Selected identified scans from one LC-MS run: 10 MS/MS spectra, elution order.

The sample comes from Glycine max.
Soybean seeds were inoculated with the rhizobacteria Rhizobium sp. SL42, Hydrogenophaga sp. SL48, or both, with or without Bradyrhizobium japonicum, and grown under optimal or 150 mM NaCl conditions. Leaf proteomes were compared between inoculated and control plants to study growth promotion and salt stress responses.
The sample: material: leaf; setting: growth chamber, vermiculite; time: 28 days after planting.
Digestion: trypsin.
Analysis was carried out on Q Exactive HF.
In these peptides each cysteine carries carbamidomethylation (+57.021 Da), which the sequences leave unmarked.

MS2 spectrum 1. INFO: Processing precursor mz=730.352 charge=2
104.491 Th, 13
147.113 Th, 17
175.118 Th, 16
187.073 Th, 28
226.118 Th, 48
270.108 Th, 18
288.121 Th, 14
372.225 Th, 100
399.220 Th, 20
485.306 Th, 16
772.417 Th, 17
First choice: DATTNNAATDLPQK (confidence 90%)
Modified residues: none
Explained intensity: 84%
Neutral mass: 1458.689 Da
Fragment ions:
y1	147.113
y3	372.225
y4	485.306
y7	772.417
b2	187.073
b3	288.121
b3-H2O	270.108
PQ internal	226.118

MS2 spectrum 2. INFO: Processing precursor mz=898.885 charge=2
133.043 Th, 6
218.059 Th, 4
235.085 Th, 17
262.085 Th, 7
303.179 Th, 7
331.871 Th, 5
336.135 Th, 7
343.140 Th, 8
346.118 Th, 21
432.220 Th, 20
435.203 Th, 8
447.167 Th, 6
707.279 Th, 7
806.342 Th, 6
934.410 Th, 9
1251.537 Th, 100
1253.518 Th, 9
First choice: VTCGQPGYQVCDEGAR (confidence 90%)
Modified residues: only the fixed ones
Explained intensity: 81%
Neutral mass: 1795.755 Da
Fragment ions:
y3	303.179
y4	432.220
y6	707.279
y7	806.342
y8	934.410
y11	1251.537
b3-H2O	343.140
CG internal	218.059
TC internal	262.085
CGQ internal	346.118
TCGQ internal	447.167
imm. C(cam)	133.043

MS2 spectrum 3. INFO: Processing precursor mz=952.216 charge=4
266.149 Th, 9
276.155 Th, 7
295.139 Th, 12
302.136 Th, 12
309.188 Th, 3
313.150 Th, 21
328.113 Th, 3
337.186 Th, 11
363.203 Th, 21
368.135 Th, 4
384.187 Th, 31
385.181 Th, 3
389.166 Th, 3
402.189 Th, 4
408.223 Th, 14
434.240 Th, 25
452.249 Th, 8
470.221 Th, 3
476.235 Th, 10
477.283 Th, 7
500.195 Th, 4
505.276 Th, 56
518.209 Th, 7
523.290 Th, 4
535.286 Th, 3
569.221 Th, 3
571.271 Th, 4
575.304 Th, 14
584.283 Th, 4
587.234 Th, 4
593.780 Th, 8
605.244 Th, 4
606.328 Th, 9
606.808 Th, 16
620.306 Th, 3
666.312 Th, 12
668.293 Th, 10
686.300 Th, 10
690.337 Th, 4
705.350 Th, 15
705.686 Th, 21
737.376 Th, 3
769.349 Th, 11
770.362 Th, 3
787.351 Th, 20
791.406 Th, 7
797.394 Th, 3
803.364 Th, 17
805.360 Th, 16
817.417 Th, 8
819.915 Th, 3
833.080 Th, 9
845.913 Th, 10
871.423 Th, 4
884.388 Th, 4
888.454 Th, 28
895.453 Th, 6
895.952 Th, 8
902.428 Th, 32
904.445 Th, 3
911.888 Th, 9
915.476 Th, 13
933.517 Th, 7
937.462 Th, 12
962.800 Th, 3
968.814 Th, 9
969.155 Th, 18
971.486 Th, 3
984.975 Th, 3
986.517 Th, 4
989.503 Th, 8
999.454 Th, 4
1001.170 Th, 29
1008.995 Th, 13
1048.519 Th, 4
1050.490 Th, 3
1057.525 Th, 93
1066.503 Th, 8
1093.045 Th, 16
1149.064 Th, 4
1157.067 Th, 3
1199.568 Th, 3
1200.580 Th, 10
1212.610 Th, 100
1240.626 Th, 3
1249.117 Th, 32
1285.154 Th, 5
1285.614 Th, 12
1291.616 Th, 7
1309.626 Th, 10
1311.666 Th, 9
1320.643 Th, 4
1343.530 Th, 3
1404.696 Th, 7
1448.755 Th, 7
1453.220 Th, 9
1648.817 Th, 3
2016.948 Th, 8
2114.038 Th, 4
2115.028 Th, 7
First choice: TAESESVTPPPAAAPSQAPPAAEAEHVPEAPKDVAEEK (confidence 99%)
Modified residues: none
Explained intensity: 69%
Neutral mass: 3804.835 Da
Fragment ions:
y2	276.155
y4	476.235
y5	575.304
y6	690.337
y8	915.476
y9	986.517
y11	1212.610
y11^2	606.808
y12	1311.666
y13	1448.755
y15	1648.817
y19^2	1008.995
y20	2114.038
y20^2	1057.525
y20^3	705.350
y21^2	1093.045
y22^2	1157.067
y23^2	1200.580
y24^2	1249.117
y24^3	833.080
y29^3	968.814
y30^3	1001.170
b3	302.136
b4	389.166
b5	518.209
b6	605.244
b8	805.360
b10	999.454
b14	1309.626
y20-H2O^2	1048.519
b5-H2O	500.195
b6-H2O	587.234
b7-H2O	686.300
b8-H2O	787.351
b9-H2O	884.388
b14-H2O	1291.616
PPA internal	266.149
PSQ-H2O internal	295.139
PSQ internal	313.150
PPAA internal	337.186
PPPA internal	363.203
APSQ internal	384.187
PPAAA internal	408.223
PPPAA internal	434.240
PPPAAA internal	505.276
PEAPK internal	523.290
y20^3 isotope	705.686
y29^3 isotope	969.155
y20 isotope	2115.028

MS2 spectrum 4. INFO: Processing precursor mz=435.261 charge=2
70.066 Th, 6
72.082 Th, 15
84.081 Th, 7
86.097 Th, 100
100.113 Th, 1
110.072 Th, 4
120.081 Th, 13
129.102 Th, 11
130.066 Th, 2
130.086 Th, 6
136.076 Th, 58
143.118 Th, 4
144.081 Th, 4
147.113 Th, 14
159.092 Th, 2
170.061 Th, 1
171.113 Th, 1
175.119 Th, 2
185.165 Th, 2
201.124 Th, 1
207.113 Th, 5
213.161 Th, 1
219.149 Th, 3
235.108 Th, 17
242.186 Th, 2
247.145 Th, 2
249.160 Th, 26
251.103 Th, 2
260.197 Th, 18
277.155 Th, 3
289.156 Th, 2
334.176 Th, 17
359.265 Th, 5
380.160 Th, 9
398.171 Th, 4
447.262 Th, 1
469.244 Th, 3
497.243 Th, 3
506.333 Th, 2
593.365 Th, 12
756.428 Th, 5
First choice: LYSFVIK (confidence 99%)
Modified residues: none
Explained intensity: 91%
Neutral mass: 868.507 Da
Fragment ions:
y1	147.113
y2	260.197
y3	359.265
y4	506.333
y5	593.365
y6	756.428
b2	277.155
y1-H2O	129.102
y1-NH3	130.086
y2-H2O	242.186
a2	249.160
VI-CO internal	185.165
SF-CO internal	207.113
VI internal	213.161
FV-CO internal	219.149
SF internal	235.108
FV internal	247.145
YS internal	251.103
SFV internal	334.176
YSF-H2O internal	380.160
YSF internal	398.171
SFVI internal	447.262
imm. V	72.082
imm. K-NH3	84.081
imm. L/I	86.097
imm. F	120.081
imm. Y	136.076

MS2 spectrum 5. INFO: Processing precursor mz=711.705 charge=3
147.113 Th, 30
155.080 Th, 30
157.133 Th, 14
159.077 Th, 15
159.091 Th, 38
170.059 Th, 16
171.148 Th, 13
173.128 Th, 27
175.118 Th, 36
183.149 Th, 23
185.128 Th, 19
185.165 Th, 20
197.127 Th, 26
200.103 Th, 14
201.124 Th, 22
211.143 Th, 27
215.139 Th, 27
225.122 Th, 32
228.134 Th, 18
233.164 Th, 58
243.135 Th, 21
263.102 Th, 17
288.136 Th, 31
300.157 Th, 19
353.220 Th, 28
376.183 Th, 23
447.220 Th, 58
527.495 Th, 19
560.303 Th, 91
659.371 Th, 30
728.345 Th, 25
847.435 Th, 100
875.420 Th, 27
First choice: VDKGEQAFLAGAVGMVLANDK (confidence 90%)
Modified residues: none
Explained intensity: 43%
Neutral mass: 2132.093 Da
Fragment ions:
y1	147.113
y3	376.183
y4	447.220
y5	560.303
y6	659.371
y8	847.435
b8	875.420
AGA internal	200.103
GAV internal	228.134
VGM internal	288.136

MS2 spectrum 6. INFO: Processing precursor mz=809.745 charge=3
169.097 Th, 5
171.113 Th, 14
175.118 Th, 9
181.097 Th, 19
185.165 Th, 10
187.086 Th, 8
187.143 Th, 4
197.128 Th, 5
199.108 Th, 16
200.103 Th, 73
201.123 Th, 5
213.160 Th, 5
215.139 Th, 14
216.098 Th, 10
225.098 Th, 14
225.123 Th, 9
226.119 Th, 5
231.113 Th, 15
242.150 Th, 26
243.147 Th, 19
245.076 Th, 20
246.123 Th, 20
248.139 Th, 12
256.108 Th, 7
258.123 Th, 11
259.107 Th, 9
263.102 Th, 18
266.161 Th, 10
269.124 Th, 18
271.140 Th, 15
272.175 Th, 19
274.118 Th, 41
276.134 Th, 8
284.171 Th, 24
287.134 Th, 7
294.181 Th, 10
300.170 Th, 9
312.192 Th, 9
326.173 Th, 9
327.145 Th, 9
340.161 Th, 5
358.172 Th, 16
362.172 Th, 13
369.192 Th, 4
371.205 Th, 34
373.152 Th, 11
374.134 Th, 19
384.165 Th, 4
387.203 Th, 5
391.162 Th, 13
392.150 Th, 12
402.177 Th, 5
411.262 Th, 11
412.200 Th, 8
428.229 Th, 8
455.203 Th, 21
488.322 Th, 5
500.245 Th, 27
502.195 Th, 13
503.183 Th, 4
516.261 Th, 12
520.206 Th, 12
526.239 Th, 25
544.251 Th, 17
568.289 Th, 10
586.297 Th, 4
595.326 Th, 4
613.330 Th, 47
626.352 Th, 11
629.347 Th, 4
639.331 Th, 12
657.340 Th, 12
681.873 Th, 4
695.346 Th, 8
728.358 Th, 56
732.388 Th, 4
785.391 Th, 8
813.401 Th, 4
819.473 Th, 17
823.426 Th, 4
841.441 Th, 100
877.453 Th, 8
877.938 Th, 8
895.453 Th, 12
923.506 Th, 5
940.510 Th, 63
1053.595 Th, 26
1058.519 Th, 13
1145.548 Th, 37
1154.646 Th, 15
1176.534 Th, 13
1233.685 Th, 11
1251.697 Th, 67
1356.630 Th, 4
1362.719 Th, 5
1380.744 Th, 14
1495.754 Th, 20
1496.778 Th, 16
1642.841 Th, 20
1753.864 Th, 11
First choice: AAGASWIQFDEPTLVLDLESHK (confidence 99%)
Modified residues: none
Explained intensity: 76%
Neutral mass: 2426.213 Da
Fragment ions:
y2	284.171
y3	371.205
y4	500.245
y5	613.330
y6	728.358
y7	841.441
y8	940.510
y9	1053.595
y10	1154.646
y11	1251.697
y11^2	626.352
y12	1380.744
y13	1495.754
y14	1642.841
b3	200.103
b4	271.140
b5	358.172
b6	544.251
b7	657.340
b8	785.391
b11	1176.534
y2-H2O	266.161
y5-H2O	595.326
y7-H2O	823.426
y11-H2O	1233.685
y12-H2O	1362.719
y12-H2O^2	681.873
y14-NH3^2	813.401
y15-NH3	1753.864
b5-H2O	340.161
b6-H2O	526.239
b7-H2O	639.331
b13-H2O	1356.630
a4	243.147
a6	516.261
PT-CO internal	171.113
PT-H2O internal	181.097
LV-CO internal	185.165
TL-CO internal	187.143
TL-H2O internal	197.128
PT internal	199.108
LV internal	213.160
TL internal	215.139
GAS internal	216.098
SH internal	225.098
IQ internal	242.150
DE internal	245.076
SW-CO internal	246.123
QF-CO internal	248.139
SW-H2O internal	256.108
FD internal	263.102
WI-CO internal	272.175
SW internal	274.118
QF internal	276.134
AGAS internal	287.134
PTL-H2O internal	294.181
WI internal	300.170
PTL internal	312.192
SWI-H2O internal	369.192
SWI internal	387.203
QFD internal	391.162
GASW internal	402.177
PTLV internal	411.262
WIQ internal	428.229
QFDE internal	520.206

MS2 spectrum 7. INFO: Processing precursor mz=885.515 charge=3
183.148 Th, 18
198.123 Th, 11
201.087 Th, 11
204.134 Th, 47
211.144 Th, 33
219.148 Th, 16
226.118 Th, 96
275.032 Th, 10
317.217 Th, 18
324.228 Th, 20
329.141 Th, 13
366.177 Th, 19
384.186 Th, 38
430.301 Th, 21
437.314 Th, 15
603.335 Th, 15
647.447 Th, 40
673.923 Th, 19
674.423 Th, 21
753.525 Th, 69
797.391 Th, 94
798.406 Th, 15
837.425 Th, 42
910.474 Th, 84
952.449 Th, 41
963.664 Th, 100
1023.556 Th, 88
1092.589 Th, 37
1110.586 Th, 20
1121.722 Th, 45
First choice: FVNDLHALISPTPQGTPLPLILLGK (confidence 90%)
Modified residues: none
Explained intensity: 91%
Neutral mass: 2653.523 Da
Fragment ions:
y2	204.134
y3	317.217
y4	430.301
y7	753.525
y9	963.664
y11	1121.722
y13^2	673.923
b7	797.391
b8	910.474
b9	1023.556
b10	1110.586
b10-H2O	1092.589
b16-H2O^2	837.425
a2	219.148
PL-CO internal	183.148
PQ-CO internal	198.123
PL internal	211.144
PQ internal	226.118
LPL internal	324.228
DLH internal	366.177
TPQG internal	384.186
LPLI internal	437.314
PLPLIL internal	647.447
y13^2 isotope	674.423

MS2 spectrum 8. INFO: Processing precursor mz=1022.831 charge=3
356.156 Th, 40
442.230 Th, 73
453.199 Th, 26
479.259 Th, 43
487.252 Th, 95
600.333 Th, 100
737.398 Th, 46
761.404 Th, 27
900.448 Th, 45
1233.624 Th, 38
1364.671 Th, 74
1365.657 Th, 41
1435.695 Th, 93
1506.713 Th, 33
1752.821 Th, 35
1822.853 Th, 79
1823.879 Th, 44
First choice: ATSNICTAQALLANMAAMYAVYHGPEGLK (confidence 90%)
Modified residues: only the fixed ones
Explained intensity: 69%
Neutral mass: 3065.471 Da
Fragment ions:
y6	600.333
y7	737.398
y8	900.448
y11	1233.624
y12	1364.671
y13	1435.695
y14	1506.713
y17	1822.853
b5	487.252
b4-H2O	356.156

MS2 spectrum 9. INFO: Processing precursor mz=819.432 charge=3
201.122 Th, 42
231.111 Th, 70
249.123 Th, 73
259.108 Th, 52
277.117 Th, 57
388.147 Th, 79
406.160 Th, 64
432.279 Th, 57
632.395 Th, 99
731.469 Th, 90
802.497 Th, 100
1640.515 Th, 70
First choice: EFELVYNSLTDTELAVVTSVVK (confidence 90%)
Modified residues: none
Explained intensity: 84%
Neutral mass: 2455.274 Da
Fragment ions:
y4	432.279
y6	632.395
y7	731.469
y8	802.497
b2	277.117
b3	406.160
b2-H2O	259.108
b3-H2O	388.147
a2	249.123
SL internal	201.122

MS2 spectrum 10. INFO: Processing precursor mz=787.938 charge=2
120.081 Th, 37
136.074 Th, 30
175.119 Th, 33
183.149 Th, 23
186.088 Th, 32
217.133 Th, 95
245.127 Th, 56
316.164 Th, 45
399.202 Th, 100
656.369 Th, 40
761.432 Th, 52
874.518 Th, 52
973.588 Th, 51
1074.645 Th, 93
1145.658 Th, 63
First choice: ANPFATVLSAAMLLR (confidence 99%)
Modified residues: none
Explained intensity: 76%
Neutral mass: 1573.861 Da
Fragment ions:
y1	175.119
y7	761.432
y8	874.518
y9	973.588
y10	1074.645
y11	1145.658
b2	186.088
PF-CO internal	217.133
PF internal	245.127
PFA internal	316.164
imm. F	120.081